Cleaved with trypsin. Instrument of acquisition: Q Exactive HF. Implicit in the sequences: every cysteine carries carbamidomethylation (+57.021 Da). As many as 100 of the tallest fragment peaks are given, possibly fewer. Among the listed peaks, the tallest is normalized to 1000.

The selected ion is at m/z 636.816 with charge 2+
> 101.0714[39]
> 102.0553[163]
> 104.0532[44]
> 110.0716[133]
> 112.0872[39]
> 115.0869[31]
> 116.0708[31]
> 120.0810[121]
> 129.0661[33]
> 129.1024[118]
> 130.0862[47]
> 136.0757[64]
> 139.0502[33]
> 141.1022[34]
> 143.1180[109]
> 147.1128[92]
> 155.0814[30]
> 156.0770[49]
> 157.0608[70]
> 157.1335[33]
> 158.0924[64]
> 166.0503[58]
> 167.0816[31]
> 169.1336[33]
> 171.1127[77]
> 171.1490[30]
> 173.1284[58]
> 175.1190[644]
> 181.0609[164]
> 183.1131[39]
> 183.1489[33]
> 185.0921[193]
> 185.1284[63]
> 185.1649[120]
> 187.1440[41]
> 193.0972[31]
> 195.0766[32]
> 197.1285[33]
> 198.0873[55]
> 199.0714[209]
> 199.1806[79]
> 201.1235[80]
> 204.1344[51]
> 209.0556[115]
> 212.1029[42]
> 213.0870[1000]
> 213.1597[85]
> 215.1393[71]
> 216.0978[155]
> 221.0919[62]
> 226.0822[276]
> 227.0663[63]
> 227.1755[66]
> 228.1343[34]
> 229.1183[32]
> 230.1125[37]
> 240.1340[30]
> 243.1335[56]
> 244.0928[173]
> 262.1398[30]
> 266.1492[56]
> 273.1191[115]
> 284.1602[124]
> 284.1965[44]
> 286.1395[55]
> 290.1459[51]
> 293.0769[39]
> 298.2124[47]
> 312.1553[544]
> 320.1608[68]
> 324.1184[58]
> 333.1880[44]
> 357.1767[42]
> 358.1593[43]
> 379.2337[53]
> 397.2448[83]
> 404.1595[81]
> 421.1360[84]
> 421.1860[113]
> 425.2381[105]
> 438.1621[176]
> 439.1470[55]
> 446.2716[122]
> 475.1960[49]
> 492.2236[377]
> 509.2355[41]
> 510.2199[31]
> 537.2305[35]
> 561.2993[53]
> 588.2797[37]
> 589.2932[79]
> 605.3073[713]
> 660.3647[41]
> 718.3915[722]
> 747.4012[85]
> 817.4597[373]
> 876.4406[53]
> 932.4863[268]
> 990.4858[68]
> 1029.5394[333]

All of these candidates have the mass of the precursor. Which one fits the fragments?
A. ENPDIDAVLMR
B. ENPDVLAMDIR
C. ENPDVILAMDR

Chosen: C (ENPDVILAMDR).

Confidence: 99%
Annotated peaks:
102.0553,a1
104.0532,immonium M
112.0872,immonium R-NH3
157.1335,internal LA-CO
158.0924,y1-NH3
175.1190,y1
185.0921,internal PD-CO
185.1284,internal LA
185.1649,internal VI-CO
199.1806,internal IL-CO
212.1029,internal NP
213.0870,internal PD
213.1597,internal VI
216.0978,a2
226.0822,b2-H2O
227.0663,b2-NH3
227.1755,internal IL
244.0928,b2
273.1191,y2-NH3
290.1459,y2
298.2124,internal ILA
312.1553,internal PDV
324.1184,b3-NH3
404.1595,y3-NH3
421.1860,y3
425.2381,internal PDVI
438.1621,b4-H2O
439.1470,b4-NH3
475.1960,y4-NH3
492.2236,y4
537.2305,b5-H2O
588.2797,y5-NH3
605.3073,y5
718.3915,y6
817.4597,y7
932.4863,y8
1029.5394,y9